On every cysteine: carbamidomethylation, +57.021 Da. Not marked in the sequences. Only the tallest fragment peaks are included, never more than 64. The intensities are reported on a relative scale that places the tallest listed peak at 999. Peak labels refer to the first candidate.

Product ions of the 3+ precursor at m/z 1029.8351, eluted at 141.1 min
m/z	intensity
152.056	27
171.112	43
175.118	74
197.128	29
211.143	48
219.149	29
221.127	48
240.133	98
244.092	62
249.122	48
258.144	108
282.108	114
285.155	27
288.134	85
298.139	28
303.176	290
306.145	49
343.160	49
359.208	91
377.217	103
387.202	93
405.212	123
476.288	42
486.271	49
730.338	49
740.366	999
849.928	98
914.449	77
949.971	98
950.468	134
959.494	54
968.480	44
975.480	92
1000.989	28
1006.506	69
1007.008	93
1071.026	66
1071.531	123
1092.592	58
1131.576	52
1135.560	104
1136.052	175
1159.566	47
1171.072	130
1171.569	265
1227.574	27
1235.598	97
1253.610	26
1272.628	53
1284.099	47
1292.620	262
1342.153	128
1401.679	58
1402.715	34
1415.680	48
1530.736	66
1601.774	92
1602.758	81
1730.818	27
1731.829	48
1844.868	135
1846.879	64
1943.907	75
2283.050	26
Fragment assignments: 175.118 y1 | 221.127 internal-TF-CO | 240.133 b3-H2O | 244.092 internal-NE | 249.122 internal-TF | 258.144 b3 | 288.134 internal-GTF-H2O | 303.176 y3 | 306.145 internal-GTF | 343.160 internal-VNE | 377.217 a4 | 387.202 b4-H2O | 405.212 b4 | 486.271 b5-H2O | 730.338 b7-NH3 | 740.366 y8 | 849.928 y17²⁺ | 914.449 y18²⁺ | 949.971 y19²⁺ | 950.468 y10-H2O | 968.480 y10 | 1006.506 y20²⁺ | 1007.008 y20²⁺ isotope | 1071.026 y21²⁺ | 1071.531 y21²⁺ isotope | 1135.560 y22²⁺ | 1136.052 y22²⁺ isotope | 1171.072 y23²⁺ | 1171.569 b11-H2O | 1235.598 y24²⁺ | 1284.099 y25-NH3²⁺ | 1292.620 y25²⁺ | 1342.153 y26²⁺ | 1415.680 y27²⁺
What it could be:
1. VGTFVNEAEELAEGAAFRLDLDPAPGDAGR | confident
Formula: C134H207N37O47; Share of listed intensity explained: 73%; Bond coverage: 15 of 29; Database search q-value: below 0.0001; Protein: Pyruvate kinase (pyk, Q5LMG3); Residues whose order the peaks leave open: V1-T3, G14-D20, L21-D22, P23-D27, A28-G29

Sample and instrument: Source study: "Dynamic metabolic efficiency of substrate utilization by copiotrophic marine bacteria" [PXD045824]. Species in the dataset: Alteromonas macleodii and Ruegeria pomeroyi DSS-3. The sample: strain: DSS-3; material: cells; medium: glucose + acetate. The digest was prepared with trypsin. Analysis was carried out on Orbitrap Fusion.